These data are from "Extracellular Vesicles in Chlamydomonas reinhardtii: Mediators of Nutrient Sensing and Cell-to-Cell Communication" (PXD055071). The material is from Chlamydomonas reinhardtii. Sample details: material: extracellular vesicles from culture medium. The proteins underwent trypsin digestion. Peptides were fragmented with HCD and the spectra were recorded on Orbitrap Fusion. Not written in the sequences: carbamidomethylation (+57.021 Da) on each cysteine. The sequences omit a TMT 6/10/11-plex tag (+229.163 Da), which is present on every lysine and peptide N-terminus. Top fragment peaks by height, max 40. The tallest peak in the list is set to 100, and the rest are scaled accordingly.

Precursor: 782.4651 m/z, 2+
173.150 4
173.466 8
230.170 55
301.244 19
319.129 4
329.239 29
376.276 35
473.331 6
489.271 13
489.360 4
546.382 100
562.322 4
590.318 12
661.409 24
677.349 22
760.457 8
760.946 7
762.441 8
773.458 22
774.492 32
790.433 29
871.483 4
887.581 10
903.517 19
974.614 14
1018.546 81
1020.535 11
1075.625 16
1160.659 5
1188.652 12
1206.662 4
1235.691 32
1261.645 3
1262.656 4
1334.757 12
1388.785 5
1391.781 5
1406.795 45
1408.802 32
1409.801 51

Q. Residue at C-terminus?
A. K = lysine.

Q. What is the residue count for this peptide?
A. Residue count: 10.

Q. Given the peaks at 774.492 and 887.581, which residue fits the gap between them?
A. The spacing of 113.089 matches leucine or isoleucine (L/I), whose residue mass is 113.084.

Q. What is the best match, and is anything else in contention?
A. VCTSIIDGLK
How sure: 99%

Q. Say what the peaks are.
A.
* 376.276 = y1
* 489.360 = y2
* 546.382 = y3
* 661.409 = y4
* 774.492 = y5
* 887.581 = y6
* 974.614 = y7
* 1235.691 = y9
* 329.239 = b1
* 489.271 = b2
* 590.318 = b3
* 677.349 = b4
* 790.433 = b5
* 903.517 = b6
* 1018.546 = b7
* 1188.652 = b9
* 301.244 = a1
* 562.322 = a3
* 762.441 = a5
* 1160.659 = a9
* 773.458 = p-18^2+
* 230.170 = intact tag

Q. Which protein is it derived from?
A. Uncharacterized protein (CHLRE_06g260950v5, A0A2K3DMQ6), residues 201 to 210.